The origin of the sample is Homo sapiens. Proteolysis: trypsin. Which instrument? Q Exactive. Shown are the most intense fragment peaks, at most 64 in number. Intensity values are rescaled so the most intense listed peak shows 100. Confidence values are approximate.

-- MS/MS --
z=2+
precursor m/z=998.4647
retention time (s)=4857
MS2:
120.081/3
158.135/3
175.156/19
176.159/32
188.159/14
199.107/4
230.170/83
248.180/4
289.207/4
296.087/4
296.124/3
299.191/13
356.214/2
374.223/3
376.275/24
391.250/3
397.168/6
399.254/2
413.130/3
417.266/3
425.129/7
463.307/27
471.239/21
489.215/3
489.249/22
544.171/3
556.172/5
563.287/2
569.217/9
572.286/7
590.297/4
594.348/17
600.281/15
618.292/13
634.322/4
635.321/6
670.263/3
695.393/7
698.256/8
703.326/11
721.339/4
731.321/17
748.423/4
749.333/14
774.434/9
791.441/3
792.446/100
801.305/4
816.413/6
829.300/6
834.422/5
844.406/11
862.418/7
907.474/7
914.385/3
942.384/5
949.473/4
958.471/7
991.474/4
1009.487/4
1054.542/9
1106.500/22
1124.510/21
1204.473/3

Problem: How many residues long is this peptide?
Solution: 13 residues in total.

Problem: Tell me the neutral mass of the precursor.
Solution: 1994.915 Da, i.e. (m/z − 1.00728) × 2.

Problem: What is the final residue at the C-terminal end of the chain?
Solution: It is lysine (K).

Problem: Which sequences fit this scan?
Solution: {"(+229.16)-S(+79.97)GDEMIFDPTMSK(+229.16)": 0.99}

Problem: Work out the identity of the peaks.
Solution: 376.28 (y1+) | 463.31 (y2+) | 594.35 (y3+) | 695.39 (y4+) | 792.45 (y5+) | 907.47 (y6+) | 1054.54 (y7+) | 397.17 (b1+) | 569.22 (b3+) | 698.26 (b4+) | 829.30 (b5+) | 942.38 (b6+) | 1204.47 (b8+) | 774.43 (y5-H2O+) | 356.21 (b2-H3PO4+) | 471.24 (b3-H3PO4+) | 600.28 (b4-H3PO4+) | 731.32 (b5-H3PO4+) | 844.41 (b6-H3PO4+) | 991.47 (b7-H3PO4+) | 1106.50 (b8-H3PO4+) | 670.26 (a4+) | 801.31 (a5+) | 914.39 (a6+) | 949.47 (parent-H3PO4++) | 199.11 (int. PT) | 120.08 (imm. F) | 230.17 (intact tag)

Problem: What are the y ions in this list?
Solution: y1, y2, y3, y4, y5, y6 and y7.

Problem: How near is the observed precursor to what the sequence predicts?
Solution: The computed m/z is 998.4641; the error is therefore +0.6 ppm.

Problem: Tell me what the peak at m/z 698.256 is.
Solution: Assignment for m/z 698.256: b4+, i.e. the first 4 residues (SGDE), charge 1+.

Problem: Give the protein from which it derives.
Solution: Eukaryotic translation initiation factor 2 subunit 2 (EIF2S2, P20042), residues 2 to 14.